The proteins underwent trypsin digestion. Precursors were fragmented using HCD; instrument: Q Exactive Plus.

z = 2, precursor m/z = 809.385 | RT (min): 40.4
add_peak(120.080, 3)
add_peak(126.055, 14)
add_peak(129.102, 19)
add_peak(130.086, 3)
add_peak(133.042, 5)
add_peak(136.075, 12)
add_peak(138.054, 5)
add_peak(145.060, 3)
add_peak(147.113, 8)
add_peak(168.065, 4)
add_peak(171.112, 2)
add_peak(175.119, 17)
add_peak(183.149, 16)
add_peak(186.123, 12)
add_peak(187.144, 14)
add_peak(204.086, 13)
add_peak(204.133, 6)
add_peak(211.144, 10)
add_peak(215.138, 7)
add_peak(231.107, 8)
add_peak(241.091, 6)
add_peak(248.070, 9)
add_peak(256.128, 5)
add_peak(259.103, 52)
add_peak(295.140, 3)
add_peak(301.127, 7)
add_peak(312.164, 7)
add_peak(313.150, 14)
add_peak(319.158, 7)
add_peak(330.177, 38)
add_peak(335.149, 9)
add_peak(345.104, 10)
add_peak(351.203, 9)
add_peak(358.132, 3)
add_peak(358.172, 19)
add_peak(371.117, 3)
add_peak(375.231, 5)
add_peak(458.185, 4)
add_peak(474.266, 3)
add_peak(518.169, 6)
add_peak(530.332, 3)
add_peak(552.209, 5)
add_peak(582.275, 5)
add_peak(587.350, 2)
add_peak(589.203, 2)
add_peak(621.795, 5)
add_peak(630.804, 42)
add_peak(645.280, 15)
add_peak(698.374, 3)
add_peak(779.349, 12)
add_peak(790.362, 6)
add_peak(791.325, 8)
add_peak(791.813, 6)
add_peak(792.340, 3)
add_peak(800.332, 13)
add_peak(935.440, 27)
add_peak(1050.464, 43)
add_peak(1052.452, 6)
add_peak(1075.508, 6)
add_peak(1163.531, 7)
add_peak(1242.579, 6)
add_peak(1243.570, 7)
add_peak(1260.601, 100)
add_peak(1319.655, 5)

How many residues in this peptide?
16 residues long.

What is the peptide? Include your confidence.
GSNVPLN[+0.9840]GVC[+57.0215]TSNAAR (prob. 0.99)

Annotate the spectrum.
y12 (1260.601), b3 (259.103), y10 (1050.464), y12^2 (630.804), a4 (330.177), y9 (935.440), b4 (358.172), y1 (175.119), internal PL-28 (183.149), y7 (779.349), internal PL (211.144), a3 (231.107), y12-17 (1243.570), b3-18 (241.091), y12-18 (1242.579), immonium C(cam) (133.042), y12-18^2 (621.795), y11^2 (582.275), b2 (145.060)

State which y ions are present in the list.
y1, y7, y9, y10, y11 and y12.

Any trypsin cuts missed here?
No.

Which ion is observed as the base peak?
For m/z 1260.601, the assignment is y12: the last 12 residues (PLNGVCTSNAAR), charge 1+.